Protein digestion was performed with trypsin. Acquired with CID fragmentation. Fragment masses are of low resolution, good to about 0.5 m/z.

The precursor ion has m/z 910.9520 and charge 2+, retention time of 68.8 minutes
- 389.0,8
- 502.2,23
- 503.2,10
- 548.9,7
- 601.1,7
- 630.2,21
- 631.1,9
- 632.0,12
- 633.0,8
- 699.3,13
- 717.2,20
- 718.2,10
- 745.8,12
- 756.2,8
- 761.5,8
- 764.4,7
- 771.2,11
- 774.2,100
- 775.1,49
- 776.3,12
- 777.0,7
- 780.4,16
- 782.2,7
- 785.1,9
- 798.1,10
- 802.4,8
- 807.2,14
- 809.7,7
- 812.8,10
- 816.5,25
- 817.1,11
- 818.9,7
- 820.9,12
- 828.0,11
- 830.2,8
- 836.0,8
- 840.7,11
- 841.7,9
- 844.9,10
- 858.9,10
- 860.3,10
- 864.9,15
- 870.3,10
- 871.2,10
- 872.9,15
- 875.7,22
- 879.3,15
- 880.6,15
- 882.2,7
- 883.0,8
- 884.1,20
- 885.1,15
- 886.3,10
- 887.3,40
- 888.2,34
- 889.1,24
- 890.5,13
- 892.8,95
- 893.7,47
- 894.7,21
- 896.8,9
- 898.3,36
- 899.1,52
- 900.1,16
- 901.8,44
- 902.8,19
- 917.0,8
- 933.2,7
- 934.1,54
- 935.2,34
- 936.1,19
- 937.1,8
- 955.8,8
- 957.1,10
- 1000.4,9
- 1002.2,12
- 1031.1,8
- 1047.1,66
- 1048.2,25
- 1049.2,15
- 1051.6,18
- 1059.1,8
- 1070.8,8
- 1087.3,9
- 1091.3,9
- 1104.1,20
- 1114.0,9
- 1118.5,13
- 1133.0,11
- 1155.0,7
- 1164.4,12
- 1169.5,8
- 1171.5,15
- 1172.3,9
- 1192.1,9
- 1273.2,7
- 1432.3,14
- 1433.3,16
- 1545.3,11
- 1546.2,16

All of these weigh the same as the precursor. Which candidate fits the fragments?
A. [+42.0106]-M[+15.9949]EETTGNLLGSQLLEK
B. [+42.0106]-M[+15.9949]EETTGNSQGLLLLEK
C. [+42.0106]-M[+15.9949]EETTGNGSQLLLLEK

Best fit: A
Matching the b and y ions to the spectrum gives 16 for A, 10 for B and 9 for C.

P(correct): 99%
Identified fragments: 389.0 y3, 502.2 y4, 503.2 y4 13C, 548.9 b4, 630.2 y5, 631.1 y5 13C, 632.0 b5-H2O, 717.2 y6, 718.2 y6 13C, 756.2 y7-H2O, 774.2 y7, 775.1 y7 13C, 816.5 y15++, 820.9 b7, 870.3 y8-NH3, 887.3 y8, 901.8 precursor-H2O++, 917.0 b8-NH3, 934.1 b8, 935.2 b8 13C, 1000.4 y9, 1047.1 b9, 1048.2 b9 13C, 1087.3 b10-NH3, 1104.1 b10, 1171.5 y11, 1172.3 y11 13C, 1432.3 b13, 1545.3 b14